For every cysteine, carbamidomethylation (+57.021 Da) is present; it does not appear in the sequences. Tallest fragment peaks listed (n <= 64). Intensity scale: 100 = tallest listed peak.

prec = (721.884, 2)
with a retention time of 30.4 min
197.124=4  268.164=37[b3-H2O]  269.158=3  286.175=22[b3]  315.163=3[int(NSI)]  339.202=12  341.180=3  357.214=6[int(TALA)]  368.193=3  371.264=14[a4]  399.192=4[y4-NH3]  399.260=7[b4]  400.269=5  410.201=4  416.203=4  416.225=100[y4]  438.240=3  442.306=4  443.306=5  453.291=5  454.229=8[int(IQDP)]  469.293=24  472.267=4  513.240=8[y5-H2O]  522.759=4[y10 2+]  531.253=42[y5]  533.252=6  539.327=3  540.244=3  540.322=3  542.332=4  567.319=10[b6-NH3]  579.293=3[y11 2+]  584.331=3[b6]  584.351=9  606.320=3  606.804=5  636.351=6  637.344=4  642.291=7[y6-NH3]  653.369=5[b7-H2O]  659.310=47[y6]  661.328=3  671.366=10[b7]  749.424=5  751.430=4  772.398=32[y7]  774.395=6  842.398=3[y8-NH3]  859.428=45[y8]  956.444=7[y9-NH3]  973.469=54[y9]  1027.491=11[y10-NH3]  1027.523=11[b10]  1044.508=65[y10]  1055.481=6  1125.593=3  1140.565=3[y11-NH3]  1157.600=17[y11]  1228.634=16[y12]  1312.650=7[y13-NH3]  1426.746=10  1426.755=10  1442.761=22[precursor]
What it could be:
  LTALANSIQDPSGR [very high]
Modified residues: none; Molecular formula: C60H103N19O22; Backbone bonds with an ion: 9 of 13; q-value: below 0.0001; Protein: O-antigen polymerase (CCNA_00164, A0A0H3C5B6)

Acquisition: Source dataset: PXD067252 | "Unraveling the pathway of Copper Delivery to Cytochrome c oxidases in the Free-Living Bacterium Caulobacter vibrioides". Source species: Caulobacter vibrioides NA1000. Sample conditions: strain: NA1000; material: whole cells. Protein digestion was performed with trypsin. The spectra were recorded on timsTOF Pro.